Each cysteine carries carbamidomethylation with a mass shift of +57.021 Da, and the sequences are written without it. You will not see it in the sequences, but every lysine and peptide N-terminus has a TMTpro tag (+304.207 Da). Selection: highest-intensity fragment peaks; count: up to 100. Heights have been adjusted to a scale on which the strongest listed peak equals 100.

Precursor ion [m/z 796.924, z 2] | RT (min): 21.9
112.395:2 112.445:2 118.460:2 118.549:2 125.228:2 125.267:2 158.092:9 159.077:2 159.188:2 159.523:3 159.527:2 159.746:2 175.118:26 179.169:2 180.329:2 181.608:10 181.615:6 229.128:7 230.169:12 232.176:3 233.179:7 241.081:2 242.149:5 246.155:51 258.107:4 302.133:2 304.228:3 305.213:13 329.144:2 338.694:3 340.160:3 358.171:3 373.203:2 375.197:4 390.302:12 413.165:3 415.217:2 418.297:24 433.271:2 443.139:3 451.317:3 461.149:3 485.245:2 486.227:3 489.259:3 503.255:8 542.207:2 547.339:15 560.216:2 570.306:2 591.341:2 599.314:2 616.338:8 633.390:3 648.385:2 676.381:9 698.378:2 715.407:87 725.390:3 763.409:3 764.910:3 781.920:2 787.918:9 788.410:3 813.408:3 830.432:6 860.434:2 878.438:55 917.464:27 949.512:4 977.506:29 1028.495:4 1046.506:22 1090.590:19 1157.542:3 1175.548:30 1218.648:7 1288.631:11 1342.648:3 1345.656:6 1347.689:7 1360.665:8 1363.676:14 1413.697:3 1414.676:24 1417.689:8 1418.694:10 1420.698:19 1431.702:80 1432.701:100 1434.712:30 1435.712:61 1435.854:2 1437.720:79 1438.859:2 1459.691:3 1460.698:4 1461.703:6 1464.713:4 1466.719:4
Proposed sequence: LEESDVLQEAR, 0.99
Theoretical neutral mass: 1591.8378 Da
Bond coverage: 10 of 10
From protein: Mitochondrial import inner membrane translocase subunit TIM44 (TIMM44, O43615)
Residues: 91-101
Ions assigned: [(175.118, "y1"), (246.155, "y2"), (375.197, "y3"), (503.255, "y4"), (616.338, "y5"), (715.407, "y6"), (830.432, "y7"), (917.464, "y8"), (1046.506, "y9"), (1175.548, "y10"), (418.297, "b1"), (547.339, "b2"), (676.381, "b3"), (763.409, "b4"), (878.438, "b5"), (977.506, "b6"), (1090.590, "b7"), (1218.648, "b8"), (1347.689, "b9"), (158.092, "y1-NH3"), (229.128, "y2-NH3"), (358.171, "y3-NH3"), (485.245, "y4-H2O"), (486.227, "y4-NH3"), (599.314, "y5-NH3"), (698.378, "y6-NH3"), (813.408, "y7-NH3"), (1028.495, "y9-H2O"), (1157.542, "y10-H2O"), (860.434, "b5-H2O"), (390.302, "a1"), (648.385, "a3"), (949.512, "a6"), (787.918, "p-H2O++"), (788.410, "p-NH3++"), (242.149, "internal LQ"), (258.107, "internal QE"), (302.133, "internal SDV"), (329.144, "internal QEA"), (415.217, "internal SDVL"), (461.149, "internal EESD"), (305.213, "cleaved tag")]

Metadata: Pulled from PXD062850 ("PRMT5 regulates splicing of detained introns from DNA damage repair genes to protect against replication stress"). Organism(s): Homo sapiens. Sample conditions: material: Merkel cell carcinoma cells. Peptides were generated by digestion with trypsin. Instrument: Orbitrap Eclipse, HCD.